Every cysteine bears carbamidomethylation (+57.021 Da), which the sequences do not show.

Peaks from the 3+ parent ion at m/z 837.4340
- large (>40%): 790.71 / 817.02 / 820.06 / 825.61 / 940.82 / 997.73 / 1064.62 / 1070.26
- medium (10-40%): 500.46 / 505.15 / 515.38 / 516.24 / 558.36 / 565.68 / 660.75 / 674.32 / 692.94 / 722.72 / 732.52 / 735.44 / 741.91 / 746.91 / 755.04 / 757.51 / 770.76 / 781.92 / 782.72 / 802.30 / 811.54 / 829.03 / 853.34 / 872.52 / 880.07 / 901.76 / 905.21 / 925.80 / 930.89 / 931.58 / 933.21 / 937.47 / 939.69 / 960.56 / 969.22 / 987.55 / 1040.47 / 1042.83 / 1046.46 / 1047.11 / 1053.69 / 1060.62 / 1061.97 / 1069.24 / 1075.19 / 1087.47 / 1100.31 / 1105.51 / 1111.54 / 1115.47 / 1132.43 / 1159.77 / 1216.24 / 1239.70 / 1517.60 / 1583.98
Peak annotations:
* 558.36 = b6
* 790.71 = y15^2
* 853.34 = b16^2
* 930.89 = b18-18^2
* 931.58 = b9
* 987.55 = b19-18^2
* 1046.46 = b10
* 1047.11 = b20^2
* 1070.26 = y20^2
* 1105.51 = y21^2
* 1159.77 = b11
Peptide call: [Carbamyl]-LGSAADFLLDISETDLSSLTASIK (prob. 0.40)

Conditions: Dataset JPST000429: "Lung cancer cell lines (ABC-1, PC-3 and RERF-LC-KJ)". The specimen is from Homo sapiens. Sample details: strain: PC-3; material: cells; health: lung adenocarcinoma. Proteins were digested with trypsin. The instrument in this experiment was LTQ Orbitrap; ions were fragmented by CID. Low-resolution MS/MS; allow 0.5 m/z on fragment masses.